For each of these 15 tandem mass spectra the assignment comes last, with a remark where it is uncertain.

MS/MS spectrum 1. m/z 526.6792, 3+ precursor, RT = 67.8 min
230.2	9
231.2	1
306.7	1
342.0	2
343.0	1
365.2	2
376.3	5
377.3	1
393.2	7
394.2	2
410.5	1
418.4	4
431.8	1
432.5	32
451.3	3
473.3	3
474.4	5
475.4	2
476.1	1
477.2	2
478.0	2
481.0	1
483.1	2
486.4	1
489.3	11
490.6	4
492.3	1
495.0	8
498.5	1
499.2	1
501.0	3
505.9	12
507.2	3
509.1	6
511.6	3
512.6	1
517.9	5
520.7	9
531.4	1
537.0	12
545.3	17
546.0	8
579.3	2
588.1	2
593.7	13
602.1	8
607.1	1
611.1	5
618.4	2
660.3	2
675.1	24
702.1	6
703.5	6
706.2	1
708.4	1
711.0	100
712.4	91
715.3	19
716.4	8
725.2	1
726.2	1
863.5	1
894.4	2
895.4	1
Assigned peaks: {"432.5": "b3^2+", "715.3": "y4", "545.3": "b5^2+", "593.7": "y6^2+", "537.0": "y5^2+", "489.3": "y2", "520.7": "p-H2O^3+", "716.4": "y4 isotope", "602.1": "b6^2+", "393.2": "b1", "376.3": "y1", "394.2": "b1 isotope", "377.3": "y1 isotope"}
Plausible peptides:
1) (+229.16)-YIK(+229.16)PELK(+229.16) (90%)

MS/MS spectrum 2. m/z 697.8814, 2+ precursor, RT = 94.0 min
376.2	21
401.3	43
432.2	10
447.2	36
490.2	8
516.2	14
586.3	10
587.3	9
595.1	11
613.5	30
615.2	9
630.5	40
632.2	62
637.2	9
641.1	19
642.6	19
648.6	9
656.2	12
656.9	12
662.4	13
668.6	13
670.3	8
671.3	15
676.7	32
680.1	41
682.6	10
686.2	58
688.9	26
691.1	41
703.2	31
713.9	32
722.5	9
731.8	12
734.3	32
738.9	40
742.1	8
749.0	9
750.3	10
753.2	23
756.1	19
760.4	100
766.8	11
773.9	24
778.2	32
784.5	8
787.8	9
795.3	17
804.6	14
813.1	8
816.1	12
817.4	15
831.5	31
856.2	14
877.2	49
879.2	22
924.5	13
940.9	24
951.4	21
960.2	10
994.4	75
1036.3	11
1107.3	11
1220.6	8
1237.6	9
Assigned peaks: {"994.4": "b6", "401.3": "y3", "688.9": "p-H2O^2+", "879.2": "b5", "516.2": "y4", "1036.3": "y8", "750.3": "b4", "637.2": "b3", "490.2": "b2", "1220.6": "b8"}
Plausible peptides:
1) (+229.16)-EMFLEDILR (90%)

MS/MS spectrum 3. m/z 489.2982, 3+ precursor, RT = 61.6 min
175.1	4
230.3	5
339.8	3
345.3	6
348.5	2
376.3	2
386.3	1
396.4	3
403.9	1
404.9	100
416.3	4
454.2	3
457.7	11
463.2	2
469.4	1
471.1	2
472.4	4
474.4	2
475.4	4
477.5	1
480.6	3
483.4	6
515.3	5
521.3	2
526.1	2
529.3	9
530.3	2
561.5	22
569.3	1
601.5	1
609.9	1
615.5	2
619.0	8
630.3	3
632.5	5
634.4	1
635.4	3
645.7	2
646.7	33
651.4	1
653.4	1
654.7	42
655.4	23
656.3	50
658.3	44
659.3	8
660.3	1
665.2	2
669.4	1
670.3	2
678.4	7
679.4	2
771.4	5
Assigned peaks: {"404.9": "y4^2+", "658.3": "b4", "646.7": "b7^2+", "561.5": "y7^2+", "529.3": "b3", "659.3": "b4 isotope", "678.4": "y3-NH3", "771.4": "b5", "515.3": "y2-NH3", "175.1": "y1", "416.3": "b2", "526.1": "y6^2+", "679.4": "y3-NH3 isotope", "530.3": "b3 isotope"}
Plausible peptides:
1) (+229.16)-DALEIYK(+229.16)R (90%)

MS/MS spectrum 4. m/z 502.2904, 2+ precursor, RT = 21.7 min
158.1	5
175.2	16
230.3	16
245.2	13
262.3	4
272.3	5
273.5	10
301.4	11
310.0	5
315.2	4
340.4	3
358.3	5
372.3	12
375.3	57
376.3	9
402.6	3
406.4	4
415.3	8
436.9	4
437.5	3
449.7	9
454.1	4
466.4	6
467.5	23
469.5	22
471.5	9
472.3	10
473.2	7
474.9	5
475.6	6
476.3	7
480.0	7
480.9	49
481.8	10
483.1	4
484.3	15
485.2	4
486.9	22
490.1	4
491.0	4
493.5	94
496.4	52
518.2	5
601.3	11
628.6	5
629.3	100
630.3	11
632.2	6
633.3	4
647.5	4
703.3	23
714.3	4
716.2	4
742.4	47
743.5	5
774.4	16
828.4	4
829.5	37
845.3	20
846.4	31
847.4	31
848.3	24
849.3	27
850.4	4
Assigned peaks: {"629.3": "b4", "493.5": "p-H2O^2+", "375.3": "y3", "742.4": "b5", "829.5": "b6", "703.3": "y6", "175.2": "y1", "245.2": "y2-NH3", "372.3": "b2", "630.3": "b4 isotope", "301.4": "b1", "472.3": "a3", "376.3": "y3 isotope", "632.2": "y5", "358.3": "y3-NH3", "743.5": "b5 isotope", "158.1": "y1-NH3", "262.3": "y2"}
Plausible peptides:
1) (+229.16)-AAQEISR (55%)
2) anything else (45%)

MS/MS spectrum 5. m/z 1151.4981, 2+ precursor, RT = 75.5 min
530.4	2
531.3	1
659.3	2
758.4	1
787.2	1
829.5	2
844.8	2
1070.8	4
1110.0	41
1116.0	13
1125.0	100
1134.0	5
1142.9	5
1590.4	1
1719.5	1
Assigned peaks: nothing assigned
Plausible peptides: unknown

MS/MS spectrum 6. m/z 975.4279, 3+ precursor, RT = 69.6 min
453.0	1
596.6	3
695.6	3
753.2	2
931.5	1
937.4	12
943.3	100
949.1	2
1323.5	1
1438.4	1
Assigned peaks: {"937.4": "b15-H2O^2+ or a7", "596.6": "y8^2+", "695.6": "y10-H3PO4^2+"}
Plausible peptides:
1) (+229.16)-FSGEEGEIEDDES(+79.97)GTENREEK(+229.16) (65%)
2) (+229.16)-FSGEEGEIEDDESGT(+79.97)ENREEK(+229.16) (20%)
3) anything else (15%)
Too few site-determining ions to place the modification firmly.

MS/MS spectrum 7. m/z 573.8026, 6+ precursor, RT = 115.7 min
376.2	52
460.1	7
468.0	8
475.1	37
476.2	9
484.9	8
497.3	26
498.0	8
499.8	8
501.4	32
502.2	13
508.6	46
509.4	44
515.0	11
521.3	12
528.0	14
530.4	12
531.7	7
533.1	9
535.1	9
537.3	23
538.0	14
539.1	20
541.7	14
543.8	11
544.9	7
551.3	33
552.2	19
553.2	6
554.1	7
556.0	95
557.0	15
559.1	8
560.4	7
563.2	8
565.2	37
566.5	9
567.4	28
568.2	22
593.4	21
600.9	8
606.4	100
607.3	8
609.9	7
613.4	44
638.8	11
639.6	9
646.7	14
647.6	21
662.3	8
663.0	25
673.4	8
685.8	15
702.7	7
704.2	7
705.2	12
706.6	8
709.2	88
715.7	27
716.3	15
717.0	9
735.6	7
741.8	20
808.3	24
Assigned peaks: nothing assigned
Plausible peptides: no confident match

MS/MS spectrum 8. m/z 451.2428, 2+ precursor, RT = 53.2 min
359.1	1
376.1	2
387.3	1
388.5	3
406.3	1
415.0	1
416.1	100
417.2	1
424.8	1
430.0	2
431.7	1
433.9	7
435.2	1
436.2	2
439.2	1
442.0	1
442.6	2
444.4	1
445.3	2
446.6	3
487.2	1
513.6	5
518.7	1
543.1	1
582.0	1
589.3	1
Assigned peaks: nothing assigned
Plausible peptides: no reliable match

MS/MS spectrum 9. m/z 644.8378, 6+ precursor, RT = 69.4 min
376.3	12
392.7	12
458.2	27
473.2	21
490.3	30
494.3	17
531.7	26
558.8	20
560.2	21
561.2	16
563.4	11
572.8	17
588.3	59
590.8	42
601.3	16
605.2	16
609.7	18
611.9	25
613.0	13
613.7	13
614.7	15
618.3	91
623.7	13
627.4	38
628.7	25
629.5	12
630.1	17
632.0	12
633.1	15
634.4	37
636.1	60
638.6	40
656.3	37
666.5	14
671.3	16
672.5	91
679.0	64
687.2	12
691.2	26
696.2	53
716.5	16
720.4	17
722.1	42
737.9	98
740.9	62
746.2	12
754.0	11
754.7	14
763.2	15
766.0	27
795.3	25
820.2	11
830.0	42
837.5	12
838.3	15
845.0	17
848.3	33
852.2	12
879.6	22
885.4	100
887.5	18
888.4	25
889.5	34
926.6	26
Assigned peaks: nothing assigned
Plausible peptides: no reliable match

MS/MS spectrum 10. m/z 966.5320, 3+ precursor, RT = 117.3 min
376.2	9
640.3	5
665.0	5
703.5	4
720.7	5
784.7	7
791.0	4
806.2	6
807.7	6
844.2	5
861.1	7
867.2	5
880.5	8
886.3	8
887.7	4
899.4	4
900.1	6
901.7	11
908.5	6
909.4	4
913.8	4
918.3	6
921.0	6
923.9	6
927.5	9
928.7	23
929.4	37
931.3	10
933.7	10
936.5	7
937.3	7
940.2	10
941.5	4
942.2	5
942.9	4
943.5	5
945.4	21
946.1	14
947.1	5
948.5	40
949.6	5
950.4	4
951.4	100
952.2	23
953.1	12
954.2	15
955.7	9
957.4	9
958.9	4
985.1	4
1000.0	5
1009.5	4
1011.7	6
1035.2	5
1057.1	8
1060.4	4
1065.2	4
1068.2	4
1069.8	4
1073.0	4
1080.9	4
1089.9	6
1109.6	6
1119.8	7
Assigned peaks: nothing assigned
Plausible peptides: none found

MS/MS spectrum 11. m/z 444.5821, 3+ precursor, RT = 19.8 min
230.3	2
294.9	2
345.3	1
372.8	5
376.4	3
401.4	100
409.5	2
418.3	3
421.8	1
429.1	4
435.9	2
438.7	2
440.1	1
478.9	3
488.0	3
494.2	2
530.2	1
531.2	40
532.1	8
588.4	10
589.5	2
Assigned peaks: {"401.4": "y5^2+", "531.2": "b3", "588.4": "b4 or y3", "532.1": "b3 isotope", "478.9": "b7^2+", "376.4": "y1", "494.2": "y7^2+"}
Plausible peptides:
1) (+229.16)-DADGRPDK(+229.16) (80%)
2) anything else (20%)

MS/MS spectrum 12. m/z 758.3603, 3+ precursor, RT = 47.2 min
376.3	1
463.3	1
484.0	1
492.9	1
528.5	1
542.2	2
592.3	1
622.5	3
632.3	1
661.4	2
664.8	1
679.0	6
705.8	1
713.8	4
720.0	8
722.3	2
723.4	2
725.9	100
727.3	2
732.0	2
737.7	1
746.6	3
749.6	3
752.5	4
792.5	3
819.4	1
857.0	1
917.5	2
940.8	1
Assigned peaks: {"725.9": "p-H3PO4^3+", "679.0": "b9^2+", "752.5": "p-H2O^3+", "622.5": "b8^2+", "792.5": "b12-H3PO4^2+", "542.2": "b7^2+", "917.5": "y6"}
Plausible peptides:
1) (+229.16)-EYTHSHVC(+57.02)ISAS(+79.97)ESK(+229.16) (90%)
2) (+229.16)-EYTHSHVC(+57.02)IS(+79.97)ASESK(+229.16) (5%)
Too few site-determining ions to place the modification firmly.

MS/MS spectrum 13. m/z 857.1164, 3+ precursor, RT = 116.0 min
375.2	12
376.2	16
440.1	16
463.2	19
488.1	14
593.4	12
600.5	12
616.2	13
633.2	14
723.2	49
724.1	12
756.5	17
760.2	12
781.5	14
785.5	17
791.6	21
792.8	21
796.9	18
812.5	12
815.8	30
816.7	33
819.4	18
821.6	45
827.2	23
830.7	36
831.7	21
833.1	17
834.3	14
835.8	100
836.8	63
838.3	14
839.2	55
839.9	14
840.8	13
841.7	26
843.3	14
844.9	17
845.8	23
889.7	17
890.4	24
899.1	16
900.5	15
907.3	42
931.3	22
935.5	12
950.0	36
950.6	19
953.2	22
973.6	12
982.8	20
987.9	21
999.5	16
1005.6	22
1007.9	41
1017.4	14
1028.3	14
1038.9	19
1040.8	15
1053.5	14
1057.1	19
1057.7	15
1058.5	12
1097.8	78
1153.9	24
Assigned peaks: nothing assigned
Plausible peptides: no peptide assigned

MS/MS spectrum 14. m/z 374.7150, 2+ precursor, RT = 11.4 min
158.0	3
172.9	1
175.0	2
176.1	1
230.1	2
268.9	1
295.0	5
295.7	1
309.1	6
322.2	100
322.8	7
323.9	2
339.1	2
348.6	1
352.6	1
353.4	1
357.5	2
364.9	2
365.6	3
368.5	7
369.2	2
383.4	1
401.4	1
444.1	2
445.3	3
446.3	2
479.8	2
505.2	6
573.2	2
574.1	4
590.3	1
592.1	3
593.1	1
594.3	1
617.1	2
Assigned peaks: nothing assigned
Plausible peptides: none found

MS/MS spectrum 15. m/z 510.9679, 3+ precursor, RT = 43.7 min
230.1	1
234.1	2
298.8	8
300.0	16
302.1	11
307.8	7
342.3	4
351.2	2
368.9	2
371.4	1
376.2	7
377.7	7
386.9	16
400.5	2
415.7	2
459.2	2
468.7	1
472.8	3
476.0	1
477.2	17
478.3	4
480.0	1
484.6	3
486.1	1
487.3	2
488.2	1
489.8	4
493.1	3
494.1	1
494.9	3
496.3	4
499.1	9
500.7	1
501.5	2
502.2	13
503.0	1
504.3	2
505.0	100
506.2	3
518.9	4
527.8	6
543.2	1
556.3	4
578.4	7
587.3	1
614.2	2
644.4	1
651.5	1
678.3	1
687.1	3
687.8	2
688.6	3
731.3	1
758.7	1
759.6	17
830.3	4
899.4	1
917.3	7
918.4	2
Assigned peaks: {"505.0": "p-H2O^3+", "759.6": "b5", "477.2": "y2", "386.9": "y5^2+", "376.2": "y1", "578.4": "b9^2+", "917.3": "b7", "527.8": "b8^2+", "478.3": "y2 isotope", "830.3": "b6", "494.9": "y7^2+", "351.2": "y4^2+", "614.2": "y3", "918.4": "b7 isotope"}
Plausible peptides:
1) (+229.16)-TVLTDASHTK(+229.16) (90%)

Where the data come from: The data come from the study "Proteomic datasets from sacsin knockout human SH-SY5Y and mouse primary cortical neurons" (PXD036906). The sample was taken from Mus musculus. The sample was digested using trypsin. Which fragmentation method? CID. Expect fragment mass errors of up to 0.5 m/z.